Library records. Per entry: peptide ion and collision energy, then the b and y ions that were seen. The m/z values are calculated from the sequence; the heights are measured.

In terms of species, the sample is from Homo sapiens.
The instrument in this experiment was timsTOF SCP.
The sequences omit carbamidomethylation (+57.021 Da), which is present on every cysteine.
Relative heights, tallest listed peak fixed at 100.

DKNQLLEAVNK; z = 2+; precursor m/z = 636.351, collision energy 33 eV
244.129|43 (b2);
261.156|64 (y2);
358.172|44 (b3);
360.224|29 (y3);
431.261|32 (y4);
486.231|21 (b4);
560.304|42 (y5);
599.315|32 (b5);
673.388|100 (y6);
712.399|25 (b6);
786.472|54 (y7);
841.441|11 (b7);
912.479|26 (b8);
914.531|19 (y8);
1011.547|44 (b9);
1028.573|34 (y9)

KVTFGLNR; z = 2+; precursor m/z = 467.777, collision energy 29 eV
228.171|10 (b2);
289.162|22 (y2);
329.218|14 (b3);
402.246|10 (y3);
459.267|64 (y4);
533.308|3 (b5);
606.336|35 (y5);
646.392|12 (b6);
707.383|100 (y6);
806.452|39 (y7)

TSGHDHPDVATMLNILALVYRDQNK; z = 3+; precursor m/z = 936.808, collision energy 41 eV
383.167|6 (b4);
389.214|60 (y3);
498.194|67 (b5);
504.241|46 (y4);
553.801|100 (y9 2+);
635.253|38 (b6);
681.809|63 (b13 2+);
738.830|81 (b14 2+);
823.406|58 (y6);
887.433|48 (b17 2+);
932.011|6 (y16 2+);
943.975|36 (b18 2+);
993.509|43 (b19 2+);
1035.558|42 (y8);
1106.595|42 (y9);
1118.486|38 (b11);
1156.115|38 (y20 2+)

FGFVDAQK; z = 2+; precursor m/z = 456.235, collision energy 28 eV
346.208|83 (y3);
352.166|97 (b3);
461.235|65 (y4);
560.304|62 (y5);
707.372|43 (y6);
764.394|100 (y7)

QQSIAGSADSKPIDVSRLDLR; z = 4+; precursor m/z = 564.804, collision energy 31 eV
257.124|35 (b2);
288.203|57 (y2);
429.761|100 (y7 2+);
516.314|25 (y4);
528.278|40 (b5);
543.817|59 (y9 2+);
592.343|60 (y10 2+);
656.391|73 (y11 2+);
699.907|40 (y12 2+);
757.420|75 (y13 2+);
759.447|41 (y6);
858.516|27 (y7);
900.484|49 (y17 2+)

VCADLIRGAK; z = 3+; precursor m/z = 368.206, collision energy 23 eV
329.224|57 (y6 2+);
422.256|100 (y8 2+);
446.170|6 (b4);
502.271|69 (y9 2+);
544.357|53 (y5);
657.441|53 (y6);
772.468|7 (y7);
843.505|61 (y8)

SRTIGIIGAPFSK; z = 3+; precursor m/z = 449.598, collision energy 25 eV
345.188|61 (b3);
360.208|100 (y7 2+);
381.213|43 (y3);
458.272|45 (b4);
478.266|56 (y4);
501.803|55 (y10 2+);
515.294|51 (b5);
549.303|48 (y5);
606.325|69 (y6);
628.378|46 (b6);
719.409|59 (y7);
741.462|27 (b7);
798.483|20 (b8);
832.493|68 (y8)

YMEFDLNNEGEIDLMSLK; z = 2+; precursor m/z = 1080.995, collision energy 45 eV
347.229|43 (y3);
424.154|70 (b3);
478.269|100 (y4);
571.222|87 (b4);
591.353|36 (y5);
686.249|36 (b5);
706.380|38 (y6);
799.333|66 (b6);
819.464|22 (y7);
1156.462|25 (b9);
1342.526|43 (b11)

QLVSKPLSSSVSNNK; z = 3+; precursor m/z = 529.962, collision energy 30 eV
242.150|71 (b2);
324.669|51 (y6 2+);
341.218|46 (b3);
368.185|67 (y7 2+);
375.199|67 (y3);
427.261|64 (b8 2+);
428.250|65 (b4);
462.231|100 (y4);
514.293|85 (b10 2+);
516.770|99 (y10 2+);
556.345|58 (b5);
561.299|61 (y5);
580.817|64 (y11 2+);
624.333|82 (y12 2+);
648.331|55 (y6);
673.867|86 (y13 2+);
735.363|48 (y7);
822.395|86 (y8);
935.479|38 (y9);
1032.532|42 (y10)